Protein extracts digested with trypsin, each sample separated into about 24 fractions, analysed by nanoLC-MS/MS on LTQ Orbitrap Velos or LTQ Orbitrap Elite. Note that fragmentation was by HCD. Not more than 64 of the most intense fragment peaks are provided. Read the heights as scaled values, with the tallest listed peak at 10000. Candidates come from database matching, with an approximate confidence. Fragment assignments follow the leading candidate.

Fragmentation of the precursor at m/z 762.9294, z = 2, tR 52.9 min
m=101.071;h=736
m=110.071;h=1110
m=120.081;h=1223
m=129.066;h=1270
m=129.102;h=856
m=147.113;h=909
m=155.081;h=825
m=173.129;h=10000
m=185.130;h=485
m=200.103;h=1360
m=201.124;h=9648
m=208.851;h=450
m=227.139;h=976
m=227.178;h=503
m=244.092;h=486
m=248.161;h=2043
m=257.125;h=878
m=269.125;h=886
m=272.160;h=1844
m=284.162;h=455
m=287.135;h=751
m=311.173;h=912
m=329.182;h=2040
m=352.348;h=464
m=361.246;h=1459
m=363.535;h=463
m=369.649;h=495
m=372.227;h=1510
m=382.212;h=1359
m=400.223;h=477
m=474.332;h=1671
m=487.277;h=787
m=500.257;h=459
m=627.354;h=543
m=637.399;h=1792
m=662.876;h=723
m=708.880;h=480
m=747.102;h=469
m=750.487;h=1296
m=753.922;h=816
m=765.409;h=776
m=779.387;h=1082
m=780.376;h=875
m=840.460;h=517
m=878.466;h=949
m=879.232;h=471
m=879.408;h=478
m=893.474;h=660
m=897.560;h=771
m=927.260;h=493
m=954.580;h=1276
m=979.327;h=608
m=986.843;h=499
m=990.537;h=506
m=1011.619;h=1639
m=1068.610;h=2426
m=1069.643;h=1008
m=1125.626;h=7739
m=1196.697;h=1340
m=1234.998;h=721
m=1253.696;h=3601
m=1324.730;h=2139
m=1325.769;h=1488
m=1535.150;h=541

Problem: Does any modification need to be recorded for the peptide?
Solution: The answer is no.

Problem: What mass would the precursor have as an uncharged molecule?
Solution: 1523.844 Da, calculated as (m/z − 1.00728) × 2.

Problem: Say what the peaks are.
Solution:
ion	m/z
a2	173.129
b2	201.124
y11	1125.626
y13	1253.696
y10	1068.610
y14	1324.730
y2	248.161
b4	329.182
b3	272.160
y5	637.399
y4	474.332
a5	372.227
y3	361.246
int. AGA	200.103
b5-18	382.212
y12	1196.697
y6	750.487
y8	954.580
int. AG	129.066
immonium F	120.081
b4-18	311.173
y1	147.113
int. AGAG	257.125
y1-18	129.102
precursor-18^2	753.922
y7	897.560
int. AG-28	101.071
y14^2	662.876
y13^2	627.354
int. LL	227.178
int. LA	185.130
b5	400.223

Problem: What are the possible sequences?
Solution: SLAGAGGGGFLYLLTK
Confidence: 0.99

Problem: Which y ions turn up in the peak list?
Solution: y1, y2, y3, y4, y5, y6, y7, y8, y10, y11, y12, y13 and y14.

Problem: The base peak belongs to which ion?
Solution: At m/z 173.129: a2, corresponding to the first 2 residues (SL), charge 1+, minus CO.

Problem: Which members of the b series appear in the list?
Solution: b2, b3, b4 and b5.